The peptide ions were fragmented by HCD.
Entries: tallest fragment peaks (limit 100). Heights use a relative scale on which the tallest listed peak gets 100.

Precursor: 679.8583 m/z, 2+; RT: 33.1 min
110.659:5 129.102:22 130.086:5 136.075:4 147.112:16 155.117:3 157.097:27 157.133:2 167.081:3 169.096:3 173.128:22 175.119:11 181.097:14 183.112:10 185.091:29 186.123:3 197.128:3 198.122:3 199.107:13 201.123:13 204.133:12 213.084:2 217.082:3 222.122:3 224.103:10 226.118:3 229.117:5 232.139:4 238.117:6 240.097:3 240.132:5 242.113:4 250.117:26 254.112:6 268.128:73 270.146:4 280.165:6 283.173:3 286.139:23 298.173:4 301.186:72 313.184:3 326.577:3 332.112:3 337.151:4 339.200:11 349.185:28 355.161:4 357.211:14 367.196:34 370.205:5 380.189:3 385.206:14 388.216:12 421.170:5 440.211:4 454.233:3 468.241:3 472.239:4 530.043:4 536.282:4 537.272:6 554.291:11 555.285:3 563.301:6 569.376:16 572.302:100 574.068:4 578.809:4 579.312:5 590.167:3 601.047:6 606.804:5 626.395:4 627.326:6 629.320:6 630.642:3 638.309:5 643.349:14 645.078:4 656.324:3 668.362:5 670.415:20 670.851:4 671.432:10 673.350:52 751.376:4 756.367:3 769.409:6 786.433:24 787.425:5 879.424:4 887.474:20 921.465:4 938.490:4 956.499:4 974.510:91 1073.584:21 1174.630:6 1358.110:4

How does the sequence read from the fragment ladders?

With m/z 679.8583 and charge 2+, the precursor has a neutral mass of 1357.702 Da.

y-ion ladder, read starting at the C-terminus, from H2O plus a proton (19.018):
y1 147.112: +128.094 = K
y2 204.133: +57.021 = G
y3 301.186: +97.053 = P
y4 388.216: +87.030 = S
y6 572.302: +184.086 = a gap that fits P + S (order open)
y7 673.350: +101.048 = T
y8 786.433: +113.083 = L/I
y9 887.474: +101.041 = T
y10 974.510: +87.036 = S
y11 1073.584: +99.074 = V
y12 1174.630: +101.046 = T
Difference between MH+ and the last y ion: 184.08 = a gap that fits P + S (order open)

b ladder, starting at 1.007 for a proton, read from the N-terminus:
b2 185.091: +184.084 = a gap that fits P + S (order open)
b3 286.139: +101.048 = T
b4 385.206: +99.067 = V
b5 472.239: +87.033 = S

The steps fix {184.084}TVSTLT{184.086}SPGK, where a mass stands for residues that they leave open. Mass does not tell L from I, so L stands for either.

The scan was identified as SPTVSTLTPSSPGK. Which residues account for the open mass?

The gap of 184.084 is SP, calculated 184.085.
The gap of 184.086 is PS, calculated 184.085.
The whole peptide comes to 1357.709 Da, against 1357.702 measured.

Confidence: high, 99%
Fragment ions:
ion	m/z
y6	572.302
y10	974.510
b3-18	268.128
y3	301.186
y7	673.350
b4-18	367.196
b2	185.091
a2	157.097
y8	786.433
b3	286.139
y1-18	129.102
int(TV-28)	173.128
y11	1073.584
y9	887.474
y1	147.112
b4	385.206
a4	357.211
int(PT-18)	181.097
int(TV)	201.123
int(PT)	199.107
y4	388.216
y2	204.133
y6-18	554.291
int(SPG-18)	224.103
int(TV-18)	183.112
int(PTV-18)	280.165
b8-18	769.409
y12	1174.630
b7-18	668.362
y12-18^2 isotope	579.312
y1-17	130.086
y4-18	370.205
y10-18	956.499
int(SPG)	242.113
precursor-18^2	670.851
y12-18^2	578.809
b5	472.239
int(PTV)	298.173
y7-17	656.324
b2-18	167.081
y3-18	283.173
y2-18	186.123
b5-18	454.233